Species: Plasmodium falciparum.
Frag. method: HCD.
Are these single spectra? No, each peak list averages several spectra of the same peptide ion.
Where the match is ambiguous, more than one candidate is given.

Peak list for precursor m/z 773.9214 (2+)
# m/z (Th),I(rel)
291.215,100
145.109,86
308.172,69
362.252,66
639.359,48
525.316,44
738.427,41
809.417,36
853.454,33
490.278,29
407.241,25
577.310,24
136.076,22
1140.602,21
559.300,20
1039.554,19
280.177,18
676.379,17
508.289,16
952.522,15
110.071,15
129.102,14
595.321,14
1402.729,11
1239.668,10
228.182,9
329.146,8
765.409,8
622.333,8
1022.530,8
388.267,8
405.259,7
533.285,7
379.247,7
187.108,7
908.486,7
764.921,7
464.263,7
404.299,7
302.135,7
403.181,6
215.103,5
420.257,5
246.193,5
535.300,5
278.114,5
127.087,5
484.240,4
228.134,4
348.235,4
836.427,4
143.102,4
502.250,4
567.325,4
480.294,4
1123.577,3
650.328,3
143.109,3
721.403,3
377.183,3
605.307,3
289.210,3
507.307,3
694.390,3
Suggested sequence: [iTRAQ4plex]-YVTSVDVNYAK[iTRAQ4plex]
P(correct): 99%
Modifications: an iTRAQ 4-plex tag on the N-terminus and an iTRAQ 4-plex tag on K11
Bonds covered: 10 of 10
Residues the ladder does not order: none
Ion assignments:
* 136.076 = imm Y
* 145.109 = cleaved tag
* 187.108 = SV internal
* 215.103 = VD internal
* 278.114 = NY internal
* 280.177 = a1
* 291.215 = y1
* 302.135 = SVD internal
* 308.172 = b1
* 329.146 = DVN internal
* 362.252 = y2
* 377.183 = VNY internal
* 379.247 = a2
* 403.181 = TSVD internal
* 407.241 = b2
* 480.294 = a3
* 490.278 = b3-H2O
* 507.307 = y3-H2O
* 508.289 = b3
* 525.316 = y3
* 567.325 = a4
* 577.310 = b4-H2O
* 595.321 = b4
* 622.333 = y4-NH3
* 639.359 = y4
* 676.379 = b5-H2O
* 694.390 = b5
* 721.403 = y5-NH3
* 738.427 = y5
* 764.921 = parent-H2O^2
* 765.409 = parent-NH3^2
* 809.417 = b6
* 836.427 = y6-NH3
* 853.454 = y6
* 908.486 = b7
* 952.522 = y7
* 1022.530 = b8
* 1039.554 = y8
* 1123.577 = y9-NH3
* 1140.602 = y9
* 1239.668 = y10